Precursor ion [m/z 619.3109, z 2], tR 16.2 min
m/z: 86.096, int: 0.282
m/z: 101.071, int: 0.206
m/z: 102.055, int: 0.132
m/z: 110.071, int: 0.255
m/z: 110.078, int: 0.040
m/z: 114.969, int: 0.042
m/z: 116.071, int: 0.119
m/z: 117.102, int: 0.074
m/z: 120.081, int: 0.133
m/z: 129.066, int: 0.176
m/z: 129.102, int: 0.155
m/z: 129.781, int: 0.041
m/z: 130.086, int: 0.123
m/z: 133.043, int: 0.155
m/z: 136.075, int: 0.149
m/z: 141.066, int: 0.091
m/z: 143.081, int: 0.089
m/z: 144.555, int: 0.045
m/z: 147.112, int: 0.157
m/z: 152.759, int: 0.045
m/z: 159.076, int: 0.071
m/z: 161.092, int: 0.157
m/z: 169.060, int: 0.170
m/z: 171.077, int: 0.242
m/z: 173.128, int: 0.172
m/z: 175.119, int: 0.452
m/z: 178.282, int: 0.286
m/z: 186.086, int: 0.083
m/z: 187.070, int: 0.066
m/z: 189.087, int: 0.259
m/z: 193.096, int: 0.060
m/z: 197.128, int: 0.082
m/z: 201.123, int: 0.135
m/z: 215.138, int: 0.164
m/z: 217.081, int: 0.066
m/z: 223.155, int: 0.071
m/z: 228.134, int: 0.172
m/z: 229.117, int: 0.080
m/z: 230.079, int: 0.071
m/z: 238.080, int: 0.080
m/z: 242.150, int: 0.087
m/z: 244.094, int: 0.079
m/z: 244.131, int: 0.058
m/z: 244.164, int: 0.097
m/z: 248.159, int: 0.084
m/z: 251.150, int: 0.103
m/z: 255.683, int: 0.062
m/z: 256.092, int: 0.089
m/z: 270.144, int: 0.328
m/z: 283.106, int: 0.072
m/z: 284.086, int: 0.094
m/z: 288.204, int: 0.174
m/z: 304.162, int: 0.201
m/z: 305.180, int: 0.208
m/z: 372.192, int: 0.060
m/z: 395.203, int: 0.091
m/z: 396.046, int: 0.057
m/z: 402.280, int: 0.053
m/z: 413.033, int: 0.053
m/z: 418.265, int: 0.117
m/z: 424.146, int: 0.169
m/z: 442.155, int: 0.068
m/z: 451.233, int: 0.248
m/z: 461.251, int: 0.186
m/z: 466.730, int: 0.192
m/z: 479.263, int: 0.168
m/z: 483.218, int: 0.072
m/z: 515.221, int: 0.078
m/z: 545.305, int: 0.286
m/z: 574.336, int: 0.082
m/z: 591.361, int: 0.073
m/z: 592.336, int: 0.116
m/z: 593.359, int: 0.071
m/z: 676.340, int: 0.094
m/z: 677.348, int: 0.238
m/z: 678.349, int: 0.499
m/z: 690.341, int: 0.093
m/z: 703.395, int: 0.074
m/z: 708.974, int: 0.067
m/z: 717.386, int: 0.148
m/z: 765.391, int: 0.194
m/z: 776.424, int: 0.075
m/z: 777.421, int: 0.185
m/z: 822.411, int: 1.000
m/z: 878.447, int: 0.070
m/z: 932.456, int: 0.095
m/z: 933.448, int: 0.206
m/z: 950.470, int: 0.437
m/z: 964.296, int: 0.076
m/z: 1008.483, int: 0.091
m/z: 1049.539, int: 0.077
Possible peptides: {"STVQGSNIFER": "near certain, 99%"}
Modifications: none
Error: -2.1 ppm
Share of listed intensity explained: 41%
Organism: Homo sapiens
Observed mass: 1236.607 Da
Specificity: one end was not made by the enzyme
Order not fixed by the main ion series: S1-T2, N7-I8
Fragment annotation: imm(L/I) (86.096), imm(Q) (101.071), imm(E) (102.055), imm(F) (120.081), a2 (161.092), b2-H2O (171.077), y1 (175.119), b2 (189.087), b3-H2O (270.144), y2 (304.162), y3 (451.233), y8-H2O++ (466.730), y5 (678.349), y6 (765.391), y7 (822.411), y8-H2O (932.456), y8-NH3 (933.448), y8 (950.470), y9 (1049.539)

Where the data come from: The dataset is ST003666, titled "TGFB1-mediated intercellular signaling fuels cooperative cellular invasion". Sample species: Homo sapiens. Conditions of this sample: material: conditioned medium; strain: leader subpopulation. The digest was prepared with trypsin. Peptides were fragmented with HCD and the spectra were recorded on Thermo Orbitrap Fusion Lumos Tribrid.